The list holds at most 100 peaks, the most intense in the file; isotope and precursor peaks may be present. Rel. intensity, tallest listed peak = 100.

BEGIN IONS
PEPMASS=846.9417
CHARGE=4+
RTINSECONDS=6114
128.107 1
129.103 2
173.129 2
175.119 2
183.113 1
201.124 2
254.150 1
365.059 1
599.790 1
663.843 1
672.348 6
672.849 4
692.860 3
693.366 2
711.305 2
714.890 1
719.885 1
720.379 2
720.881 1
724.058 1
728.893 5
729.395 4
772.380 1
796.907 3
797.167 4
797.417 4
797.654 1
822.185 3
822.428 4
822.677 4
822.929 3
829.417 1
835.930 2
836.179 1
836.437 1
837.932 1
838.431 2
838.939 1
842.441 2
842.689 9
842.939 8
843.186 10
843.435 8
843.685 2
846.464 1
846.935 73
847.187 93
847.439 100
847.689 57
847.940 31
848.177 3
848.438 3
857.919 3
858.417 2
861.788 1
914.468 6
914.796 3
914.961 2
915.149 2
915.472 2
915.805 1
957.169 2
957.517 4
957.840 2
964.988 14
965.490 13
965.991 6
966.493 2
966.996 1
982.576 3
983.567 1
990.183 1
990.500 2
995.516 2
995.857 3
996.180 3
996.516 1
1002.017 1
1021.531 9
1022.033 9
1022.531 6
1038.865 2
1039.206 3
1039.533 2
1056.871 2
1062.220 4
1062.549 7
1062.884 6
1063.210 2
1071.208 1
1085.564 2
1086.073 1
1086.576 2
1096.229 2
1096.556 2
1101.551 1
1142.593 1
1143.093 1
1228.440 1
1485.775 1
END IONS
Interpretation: VTAEDKGTGNKNKITITNDQNRLTPEEIER
Estimated confidence: 0.99
Close rivals: nothing close
Modifications: none | Molecular formula: C140H238N44O53 | Calculated mass: 3383.7281 Da | Precursor error: +2.8 ppm | Bonds covered: 14 of 29 | From protein: Endoplasmic reticulum chaperone BiP (HSPA5, P11021) | Location: 511-540 | Protein's organism: Homo sapiens | Observed mass: 3383.738 Da | Order not shown by the fragments: V1-T2, A3-E4, K6-T8, G9-K11, T17-D19, Q20-T24, P25-E27, I28-E29
Marked peaks: 173.129 -> a2 | 175.119 -> y1 | 183.113 -> b2-18 | 201.124 -> b2 | 254.150 -> b3-18 | 599.790 -> b12-17^2 | 663.843 -> b13-17^2 | 672.348 -> b13^2 | 672.849 -> b13^2 M+1 | 692.860 -> y11^2 | 693.366 -> y11^2 M+1 | 719.885 -> b14-18^2 | 720.379 -> b14-17^2 | 720.881 -> b14-17^2 M+1 | 724.058 -> y18^3 | 728.893 -> b14^2 | 729.395 -> b14^2 M+1 | 772.380 -> y6 | 796.907 -> y28^4 | 842.441 -> parent-18^4 | 842.689 -> parent-17^4 | 842.939 -> parent-17^4 M+1 | 843.186 -> parent-17^4 M+2 | 843.435 -> parent-17^4 M+3 | 846.935 -> parent^4 | 847.187 -> parent^4 M+1 | 847.439 -> parent^4 M+2 | 847.689 -> parent^4 M+3 | 857.919 -> y14^2 | 858.417 -> y14^2 M+1 | 861.788 -> y22^3 | 914.468 -> y15^2 | 957.169 -> y25^3 | 964.988 -> y16^2 | 965.490 -> y16^2 M+1 | 965.991 -> y16^2 M+2 | 966.493 -> y16^2 M+3 | 990.183 -> b27^3 | 995.516 -> y26^3 | 995.857 -> y26^3 M+1 | 1021.531 -> y17^2 | 1022.033 -> y17^2 M+1 | 1022.531 -> y17^2 M+2 | 1062.220 -> y28^3 | 1062.549 -> y28^3 M+1 | 1062.884 -> y28^3 M+2 | 1063.210 -> y28^3 M+3 | 1085.564 -> y18^2 | 1086.073 -> y18^2 M+1 | 1086.576 -> y18^2 M+2 | 1101.551 -> b11 | 1142.593 -> y19^2 | 1143.093 -> y19^2 M+1

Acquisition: The material is from Homo sapiens. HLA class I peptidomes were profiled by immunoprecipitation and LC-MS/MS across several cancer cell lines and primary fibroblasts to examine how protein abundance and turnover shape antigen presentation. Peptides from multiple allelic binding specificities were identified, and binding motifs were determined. Sample conditions: strain: HCC1143; material: cells; extract: HLA class I bound peptides (immunoprecipitation); method: Q Exactive. Note that fragmentation was by HCD.